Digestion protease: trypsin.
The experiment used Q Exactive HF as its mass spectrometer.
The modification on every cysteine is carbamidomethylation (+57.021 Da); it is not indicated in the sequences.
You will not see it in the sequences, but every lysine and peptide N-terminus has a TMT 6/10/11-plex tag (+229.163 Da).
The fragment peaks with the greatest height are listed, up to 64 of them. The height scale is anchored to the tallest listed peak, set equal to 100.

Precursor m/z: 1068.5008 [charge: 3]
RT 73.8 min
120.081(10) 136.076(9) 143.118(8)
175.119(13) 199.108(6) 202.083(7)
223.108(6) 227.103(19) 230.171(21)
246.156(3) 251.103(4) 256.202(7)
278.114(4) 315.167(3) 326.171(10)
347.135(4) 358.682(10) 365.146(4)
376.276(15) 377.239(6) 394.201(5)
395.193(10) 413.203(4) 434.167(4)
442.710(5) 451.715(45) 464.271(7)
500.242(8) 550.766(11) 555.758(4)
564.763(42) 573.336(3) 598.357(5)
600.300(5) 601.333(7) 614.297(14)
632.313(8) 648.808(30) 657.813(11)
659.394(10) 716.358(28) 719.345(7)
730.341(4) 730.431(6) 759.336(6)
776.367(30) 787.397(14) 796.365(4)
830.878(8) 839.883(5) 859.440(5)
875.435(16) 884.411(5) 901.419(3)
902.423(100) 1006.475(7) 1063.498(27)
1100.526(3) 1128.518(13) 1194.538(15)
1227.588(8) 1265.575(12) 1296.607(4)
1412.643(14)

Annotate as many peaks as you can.
120.081 -> F immonium; 136.076 -> Y immonium; 175.119 -> y1; 199.108 -> internal PE-CO; 202.083 -> internal NS; 223.108 -> internal SY-CO; 227.103 -> internal PE; 230.171 -> cleaved tag; 246.156 -> y2; 251.103 -> internal SY; 278.114 -> internal YN; 315.167 -> internal NSI; 326.171 -> internal PEV; 347.135 -> internal SYN-H2O; 358.682 -> b4²⁺; 365.146 -> internal SYN; 377.239 -> b1; 394.201 -> b5²⁺; 413.203 -> internal PEVS; 442.710 -> b6-H2O²⁺; 451.715 -> b6²⁺; 464.271 -> b2; 500.242 -> b7²⁺; 555.758 -> b8-H2O²⁺; 564.763 -> b8²⁺; 573.336 -> a3; 601.333 -> b3; 614.297 -> b9²⁺; 632.313 -> y6; 648.808 -> b10-H2O²⁺; 657.813 -> b10²⁺; 716.358 -> b4; 719.345 -> y7; 730.341 -> b11-H2O²⁺; 759.336 -> y8-NH3; 776.367 -> y8; 787.397 -> b5; 796.365 -> b12²⁺; 830.878 -> b13-H2O²⁺; 839.883 -> b13²⁺; 875.435 -> y9; 884.411 -> b6-H2O; 902.423 -> b6; 1006.475 -> y10; 1063.498 -> y11; 1100.526 -> a8; 1128.518 -> b8; 1194.538 -> y12; 1227.588 -> b9; 1265.575 -> y13; 1296.607 -> b10-H2O; 1412.643 -> y14

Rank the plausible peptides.
FSHDADPEVSYNSIFAMGMVGSGTNNAR - 99%

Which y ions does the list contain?
y1, y2, y6, y7, y8, y9, y10, y11, y12, y13 and y14.

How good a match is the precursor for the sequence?
The theoretical value, m/z 1068.4956, yields a relative error of +4.8 ppm.

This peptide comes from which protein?
26S proteasome non-ATPase regulatory subunit 2 (Psmd2, Q8VDM4), residues 713 to 740.